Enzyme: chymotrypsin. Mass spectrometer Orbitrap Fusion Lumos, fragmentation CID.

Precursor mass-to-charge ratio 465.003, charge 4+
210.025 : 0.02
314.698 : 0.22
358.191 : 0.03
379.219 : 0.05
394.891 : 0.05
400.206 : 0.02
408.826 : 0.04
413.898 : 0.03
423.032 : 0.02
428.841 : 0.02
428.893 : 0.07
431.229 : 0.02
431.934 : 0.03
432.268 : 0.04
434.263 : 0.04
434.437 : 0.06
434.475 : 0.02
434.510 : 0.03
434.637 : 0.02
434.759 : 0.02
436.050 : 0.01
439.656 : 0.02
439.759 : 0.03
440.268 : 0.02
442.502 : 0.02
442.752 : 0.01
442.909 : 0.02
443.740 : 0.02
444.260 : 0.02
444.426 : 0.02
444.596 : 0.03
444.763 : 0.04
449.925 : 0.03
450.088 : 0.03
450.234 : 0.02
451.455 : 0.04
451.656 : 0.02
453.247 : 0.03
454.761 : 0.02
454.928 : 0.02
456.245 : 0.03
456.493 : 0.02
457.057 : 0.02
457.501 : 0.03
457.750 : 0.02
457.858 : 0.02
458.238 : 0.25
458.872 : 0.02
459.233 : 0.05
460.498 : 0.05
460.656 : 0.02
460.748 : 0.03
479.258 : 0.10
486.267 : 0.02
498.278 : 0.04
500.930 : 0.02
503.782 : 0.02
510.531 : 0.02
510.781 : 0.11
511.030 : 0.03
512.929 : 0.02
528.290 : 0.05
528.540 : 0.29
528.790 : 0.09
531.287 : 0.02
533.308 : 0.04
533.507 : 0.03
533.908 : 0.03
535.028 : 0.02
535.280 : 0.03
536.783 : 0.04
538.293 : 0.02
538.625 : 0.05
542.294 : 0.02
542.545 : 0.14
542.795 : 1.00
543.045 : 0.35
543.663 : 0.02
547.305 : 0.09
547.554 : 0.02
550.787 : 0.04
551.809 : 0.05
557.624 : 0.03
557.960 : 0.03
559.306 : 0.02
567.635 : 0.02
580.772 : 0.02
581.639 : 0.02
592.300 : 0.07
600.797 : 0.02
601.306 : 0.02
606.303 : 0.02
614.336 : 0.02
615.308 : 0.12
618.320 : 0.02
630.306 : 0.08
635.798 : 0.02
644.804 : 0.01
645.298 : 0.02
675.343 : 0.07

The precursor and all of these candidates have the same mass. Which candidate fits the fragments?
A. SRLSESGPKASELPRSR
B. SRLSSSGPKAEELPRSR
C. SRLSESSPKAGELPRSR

SRLSSSGPKAEELPRSR (B).

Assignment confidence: 99%
Annotated peaks: y5²⁺ = 314.70; y6²⁺ = 379.22; y10³⁺ = 394.89; y11³⁺ = 413.90; y12³⁺ = 442.91; y7²⁺ = 443.74; b4 = 444.26; precursor-H2O⁴⁺ = 460.50; precursor-NH3⁴⁺ = 460.75; y8²⁺ = 479.26; b10²⁺ = 486.27; y4-NH3 = 498.28; y14³⁺ = 500.93; b5 = 531.29; y15³⁺ = 538.63; b11²⁺ = 550.79; b12-H2O²⁺ = 606.30; b12²⁺ = 615.31; b6 = 618.32; b7 = 675.34